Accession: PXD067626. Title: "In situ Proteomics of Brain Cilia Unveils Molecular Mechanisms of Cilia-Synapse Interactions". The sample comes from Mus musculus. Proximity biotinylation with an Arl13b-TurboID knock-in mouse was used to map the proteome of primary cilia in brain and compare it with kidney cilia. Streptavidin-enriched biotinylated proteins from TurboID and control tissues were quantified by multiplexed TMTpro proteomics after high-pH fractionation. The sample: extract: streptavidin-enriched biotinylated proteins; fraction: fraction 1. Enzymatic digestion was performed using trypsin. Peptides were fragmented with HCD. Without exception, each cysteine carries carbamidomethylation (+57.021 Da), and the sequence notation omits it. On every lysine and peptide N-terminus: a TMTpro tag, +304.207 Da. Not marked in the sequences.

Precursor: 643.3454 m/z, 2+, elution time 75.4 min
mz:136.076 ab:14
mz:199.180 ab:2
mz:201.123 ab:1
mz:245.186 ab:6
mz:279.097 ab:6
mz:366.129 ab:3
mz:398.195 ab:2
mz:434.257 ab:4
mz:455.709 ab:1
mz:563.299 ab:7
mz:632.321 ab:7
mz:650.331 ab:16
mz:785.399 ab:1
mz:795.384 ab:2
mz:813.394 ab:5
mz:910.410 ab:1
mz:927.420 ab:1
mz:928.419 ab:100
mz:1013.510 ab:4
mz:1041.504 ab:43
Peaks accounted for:
136.076  imm. Y
245.186  y(2)+
279.097  internal-YD
366.129  internal-SYD
434.257  b(1)+
563.299  b(2)+
632.321  b(3)-H2O+
650.331  b(3)+
785.399  a(4)+
795.384  b(4)-H2O+
813.394  b(4)+
910.410  b(5)-H2O+
928.419  b(5)+
1013.510  a(6)+
1041.504  b(6)+
Assignment: EESYDLIL [99%]
Modified residues: only the fixed ones | Molecular formula: C52[13C]7H93N9[15N]2O20 | Monoisotopic mass: 1284.6774 Da | Mass error: -0.9 ppm | From protein: Glutathione S-transferase A4 (Gsta4, P24472) | Peptide ends: one end was not made by the enzyme | Residues whose order the peaks leave open: none